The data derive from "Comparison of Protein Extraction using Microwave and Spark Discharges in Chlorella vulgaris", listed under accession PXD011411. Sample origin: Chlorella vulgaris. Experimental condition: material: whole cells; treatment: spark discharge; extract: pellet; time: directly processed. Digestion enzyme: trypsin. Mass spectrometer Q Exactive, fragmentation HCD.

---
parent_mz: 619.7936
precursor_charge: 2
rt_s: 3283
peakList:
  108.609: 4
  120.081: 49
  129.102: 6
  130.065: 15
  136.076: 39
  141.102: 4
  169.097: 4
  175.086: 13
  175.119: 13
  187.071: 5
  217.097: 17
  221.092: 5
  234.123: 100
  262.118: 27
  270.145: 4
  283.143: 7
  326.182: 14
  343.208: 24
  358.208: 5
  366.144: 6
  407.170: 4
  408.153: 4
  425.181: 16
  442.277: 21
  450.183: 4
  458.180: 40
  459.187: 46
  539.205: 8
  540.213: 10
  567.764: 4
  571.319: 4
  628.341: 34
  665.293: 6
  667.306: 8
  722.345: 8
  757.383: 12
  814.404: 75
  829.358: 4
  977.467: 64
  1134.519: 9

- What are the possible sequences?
  NFYGEGEVPAR (confidence 0.99)

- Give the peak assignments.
  120.081 [Imm-F]; 136.076 [Imm-Y]; 141.102 [internal PA-CO]; 169.097 [internal PA]; 175.119 [y1+]; 187.071 [internal GE]; 221.092 [internal YG]; 234.123 [a2+]; 262.118 [b2+]; 326.182 [y3-NH3+]; 343.208 [y3+]; 407.170 [b3-H2O+]; 408.153 [b3-NH3+]; 425.181 [b3+]; 442.277 [y4+]; 571.319 [y5+]; 628.341 [y6+]; 757.383 [y7+]; 814.404 [y8+]; 977.467 [y9+]

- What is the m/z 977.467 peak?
  The peak at m/z 977.467 is the ion y9+, which here means the last 9 residues (YGEGEVPAR), charge 1+.

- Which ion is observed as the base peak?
  Ion: a2+. m/z: 234.123. Corresponds to the first 2 residues (NF), charge 1+, minus CO.

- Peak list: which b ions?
  b2 and b3.